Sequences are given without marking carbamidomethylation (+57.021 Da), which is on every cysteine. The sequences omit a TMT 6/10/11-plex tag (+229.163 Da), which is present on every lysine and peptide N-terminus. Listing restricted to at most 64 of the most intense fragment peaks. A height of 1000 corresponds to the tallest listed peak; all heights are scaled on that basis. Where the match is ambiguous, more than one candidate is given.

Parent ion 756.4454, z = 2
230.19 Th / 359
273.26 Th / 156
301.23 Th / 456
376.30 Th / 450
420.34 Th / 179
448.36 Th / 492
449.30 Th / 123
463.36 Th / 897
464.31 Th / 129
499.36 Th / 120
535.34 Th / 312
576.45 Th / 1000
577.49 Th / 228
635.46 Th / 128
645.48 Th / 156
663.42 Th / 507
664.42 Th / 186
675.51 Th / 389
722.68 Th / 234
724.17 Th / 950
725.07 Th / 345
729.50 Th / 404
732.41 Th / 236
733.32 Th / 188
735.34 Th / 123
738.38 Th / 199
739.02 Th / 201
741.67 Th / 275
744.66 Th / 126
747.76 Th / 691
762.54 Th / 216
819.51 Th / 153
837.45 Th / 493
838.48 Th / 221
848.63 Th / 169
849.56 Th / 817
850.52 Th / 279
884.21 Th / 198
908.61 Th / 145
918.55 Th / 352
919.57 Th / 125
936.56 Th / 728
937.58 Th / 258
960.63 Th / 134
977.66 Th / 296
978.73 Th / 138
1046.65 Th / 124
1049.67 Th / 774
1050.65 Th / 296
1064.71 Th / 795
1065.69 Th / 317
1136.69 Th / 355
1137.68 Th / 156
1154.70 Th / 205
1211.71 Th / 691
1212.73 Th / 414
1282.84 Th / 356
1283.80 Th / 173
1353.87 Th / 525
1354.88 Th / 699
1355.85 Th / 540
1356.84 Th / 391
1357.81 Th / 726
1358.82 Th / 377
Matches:
1) AFSQSSVLSK | 0.99
PTMs: only the fixed ones
Chemical formula: C62[13C]8H116N14[15N]2O20
Calculated mass: 1510.8761 Da
Precursor mass error: +0.1 ppm
Explained intensity: 64%
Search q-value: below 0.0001
Taxon: Homo sapiens
Measured neutral mass: 1510.876 Da
Residues whose order the peaks leave open: none
Fragment matches:
230.19 Th / 359 = ?
273.26 Th / 156 = a(1)
301.23 Th / 456 = b(1)
376.30 Th / 450 = y(1)
420.34 Th / 179 = a(2)
448.36 Th / 492 = b(2)
449.30 Th / 123 = b(2) 13C
463.36 Th / 897 = y(2)
464.31 Th / 129 = y(2) 13C
499.36 Th / 120 = ?
535.34 Th / 312 = b(3)
576.45 Th / 1000 = y(3)
577.49 Th / 228 = y(3) 13C
635.46 Th / 128 = a(4)
645.48 Th / 156 = b(4)-H2O
663.42 Th / 507 = b(4)
664.42 Th / 186 = b(4) 13C
675.51 Th / 389 = y(4)
722.68 Th / 234 = ?
724.17 Th / 950 = ?
725.07 Th / 345 = ?
729.50 Th / 404 = ?
732.41 Th / 236 = b(5)-H2O
733.32 Th / 188 = ?
735.34 Th / 123 = ?
738.38 Th / 199 = ?
739.02 Th / 201 = ?
741.67 Th / 275 = ?
744.66 Th / 126 = ?
747.76 Th / 691 = prec-H2O 2+
762.54 Th / 216 = y(5)
819.51 Th / 153 = b(6)-H2O
837.45 Th / 493 = b(6)
838.48 Th / 221 = b(6) 13C
848.63 Th / 169 = ?
849.56 Th / 817 = y(6)
850.52 Th / 279 = y(6) 13C
884.21 Th / 198 = ?
908.61 Th / 145 = ?
918.55 Th / 352 = b(7)-H2O
919.57 Th / 125 = ?
936.56 Th / 728 = b(7)
937.58 Th / 258 = b(7) 13C
960.63 Th / 134 = y(7)-NH3
977.66 Th / 296 = y(7)
978.73 Th / 138 = y(7) 13C
1046.65 Th / 124 = y(8)-H2O
1049.67 Th / 774 = b(8)
1050.65 Th / 296 = b(8) 13C
1064.71 Th / 795 = y(8)
1065.69 Th / 317 = y(8) 13C
1136.69 Th / 355 = b(9)
1137.68 Th / 156 = b(9) 13C
1154.70 Th / 205 = ?
1211.71 Th / 691 = y(9)
1212.73 Th / 414 = y(9) 13C
1282.84 Th / 356 = ?
1283.80 Th / 173 = ?
1353.87 Th / 525 = ?
1354.88 Th / 699 = ?
1355.85 Th / 540 = ?
1356.84 Th / 391 = ?
1357.81 Th / 726 = ?
1358.82 Th / 377 = ?

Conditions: Origin (species): Homo sapiens. Digestion was done with trypsin. Peptides were fragmented with CID and the spectra were recorded on Orbitrap Fusion. Low-resolution MS/MS; allow 0.5 m/z on fragment masses.